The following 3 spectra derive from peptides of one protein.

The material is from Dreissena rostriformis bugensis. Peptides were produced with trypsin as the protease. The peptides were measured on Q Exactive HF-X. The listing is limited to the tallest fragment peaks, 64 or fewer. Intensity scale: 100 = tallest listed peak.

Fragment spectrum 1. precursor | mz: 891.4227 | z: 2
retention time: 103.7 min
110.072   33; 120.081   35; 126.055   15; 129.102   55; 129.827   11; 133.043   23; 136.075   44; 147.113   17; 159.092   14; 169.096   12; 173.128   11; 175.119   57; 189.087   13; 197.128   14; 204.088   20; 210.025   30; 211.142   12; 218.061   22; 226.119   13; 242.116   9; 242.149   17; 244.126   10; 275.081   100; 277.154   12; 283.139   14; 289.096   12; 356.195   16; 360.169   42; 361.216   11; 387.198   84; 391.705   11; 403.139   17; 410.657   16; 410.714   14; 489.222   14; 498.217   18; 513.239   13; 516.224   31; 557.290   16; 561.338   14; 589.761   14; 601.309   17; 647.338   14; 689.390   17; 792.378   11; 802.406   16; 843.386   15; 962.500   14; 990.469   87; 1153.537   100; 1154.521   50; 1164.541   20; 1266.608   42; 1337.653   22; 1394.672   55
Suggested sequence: C(+57.02)GGIGAIYGMSQSIPDR 99%
Annotated peaks: 175.119 y1, 387.198 y3, 802.406 y7, 990.469 y9, 1153.537 y10, 1266.608 y11, 1337.653 y12, 1394.672 y13, 218.061 b2, 275.081 b3, 516.224 b6, 792.378 b8, 498.217 b6-H2O, 133.043 a1, 211.142 IP internal, 242.149 IGA internal, 277.154 IY internal, 136.075 imm Y

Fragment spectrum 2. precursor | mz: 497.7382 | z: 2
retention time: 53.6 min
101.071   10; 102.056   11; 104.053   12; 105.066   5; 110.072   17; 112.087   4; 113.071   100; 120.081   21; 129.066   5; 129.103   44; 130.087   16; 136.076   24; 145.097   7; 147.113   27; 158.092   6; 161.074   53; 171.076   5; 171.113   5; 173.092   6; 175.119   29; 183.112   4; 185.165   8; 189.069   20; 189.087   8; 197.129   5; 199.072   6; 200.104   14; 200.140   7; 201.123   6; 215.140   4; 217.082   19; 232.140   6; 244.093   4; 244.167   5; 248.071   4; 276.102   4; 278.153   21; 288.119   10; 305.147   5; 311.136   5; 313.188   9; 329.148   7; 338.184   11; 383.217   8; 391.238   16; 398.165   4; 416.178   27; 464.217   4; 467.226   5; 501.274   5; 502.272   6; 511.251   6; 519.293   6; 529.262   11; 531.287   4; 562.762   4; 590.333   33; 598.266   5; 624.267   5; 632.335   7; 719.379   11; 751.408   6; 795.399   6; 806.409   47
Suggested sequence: GMSEAQIMK 99%
Annotated peaks: 147.113 y1, 278.153 y2, 391.238 y3, 519.293 y4, 590.333 y5, 719.379 y6, 806.409 y7, 189.069 b2, 276.102 b3, 129.103 y1-H2O, 130.087 y1-NH3, 502.272 y4-NH3, 161.074 a2, 288.119 SEA internal, 311.136 EAQ-H2O internal, 313.188 AQI internal, 329.148 EAQ internal, 416.178 SEAQ internal, 101.071 imm Q, 102.056 imm E, 104.053 imm M

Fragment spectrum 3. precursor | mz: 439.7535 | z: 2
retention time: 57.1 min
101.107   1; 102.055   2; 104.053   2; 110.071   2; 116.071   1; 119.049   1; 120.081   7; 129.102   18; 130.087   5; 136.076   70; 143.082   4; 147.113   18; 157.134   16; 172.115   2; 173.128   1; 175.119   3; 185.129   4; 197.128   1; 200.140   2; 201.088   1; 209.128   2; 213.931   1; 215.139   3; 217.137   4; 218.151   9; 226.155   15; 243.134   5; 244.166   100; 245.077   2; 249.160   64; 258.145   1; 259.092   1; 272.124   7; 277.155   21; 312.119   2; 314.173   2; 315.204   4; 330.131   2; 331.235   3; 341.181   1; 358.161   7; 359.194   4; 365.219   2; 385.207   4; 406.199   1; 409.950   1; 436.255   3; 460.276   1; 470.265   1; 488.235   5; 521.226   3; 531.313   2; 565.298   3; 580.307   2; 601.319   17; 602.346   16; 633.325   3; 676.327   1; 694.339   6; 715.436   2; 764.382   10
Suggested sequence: YIAAELAK 99%
Annotated peaks: 147.113 y1, 218.151 y2, 331.235 y3, 460.276 y4, 531.313 y5, 602.346 y6, 715.436 y7, 277.155 b2, 129.102 y1-H2O, 130.087 y1-NH3, 200.140 y2-H2O, 249.160 a2, 143.082 AA internal, 157.134 IA-CO internal, 185.129 IA internal, 201.088 AE internal, 215.139 EL-CO internal, 243.134 EL internal, 272.124 AAE internal, 314.173 AEL internal, 385.207 IAAE internal, 101.107 imm K, 102.055 imm E, 136.076 imm Y
Apparently also in the isolation window: LYLEDPK (2+, m/z 439.24): 244.166 y2, 359.194 y3, 488.235 y4, 601.319 y5, 764.382 y6

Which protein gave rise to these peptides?
sphinganine-1-phosphate aldolase (DPMN_034766, A0A9D4RK11, Dreissena polymorpha).

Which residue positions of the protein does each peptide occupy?
GMSEAQIMK (117-125), YIAAELAK (427-434), CGGIGAIYGMSQSIPDR (517-533).

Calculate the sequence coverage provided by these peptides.
Of the 563 residues in the protein, the peptides cover 34, or 6%.